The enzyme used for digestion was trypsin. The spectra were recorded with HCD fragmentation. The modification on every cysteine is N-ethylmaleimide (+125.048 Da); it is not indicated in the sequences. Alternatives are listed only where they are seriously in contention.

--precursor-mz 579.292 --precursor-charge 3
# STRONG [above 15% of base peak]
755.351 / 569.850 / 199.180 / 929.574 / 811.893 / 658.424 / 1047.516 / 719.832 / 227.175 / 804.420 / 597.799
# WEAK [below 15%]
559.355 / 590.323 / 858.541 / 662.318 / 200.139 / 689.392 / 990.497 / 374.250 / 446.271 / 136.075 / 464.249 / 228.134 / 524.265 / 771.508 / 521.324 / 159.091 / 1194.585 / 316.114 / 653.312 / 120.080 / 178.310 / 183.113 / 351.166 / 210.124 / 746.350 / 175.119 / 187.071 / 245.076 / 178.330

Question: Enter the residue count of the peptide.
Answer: The peptide has 15 residues.

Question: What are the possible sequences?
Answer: ILADEFGWDVTDARK (99%)

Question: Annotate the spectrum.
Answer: immonium F (120.08); immonium W (159.09); internal AD (187.07); a(2) (199.18); b(2) (227.18); internal DE (245.08); internal ADE (316.11); y(3) (374.25); y(9)(2+) (524.27); y(5) (590.32); y(10)(2+) (597.80); y(11)-H2O(2+) (653.31); y(11)(2+) (662.32); y(6) (689.39); y(12)(2+) (719.83); y(13)-H2O(2+) (746.35); y(13)(2+) (755.35); y(7) (804.42); y(14)(2+) (811.89); y(8) (990.50); y(9) (1047.52); y(10) (1194.59)
Looks chimeric with: QVASIVLASLR, 2+, precursor 578.86. Ions: y(1) (175.12); b(2) (228.13); y(4) (446.27); y(5) (559.36); y(6) (658.42); y(7) (771.51); y(8) (858.54); y(9) (929.57)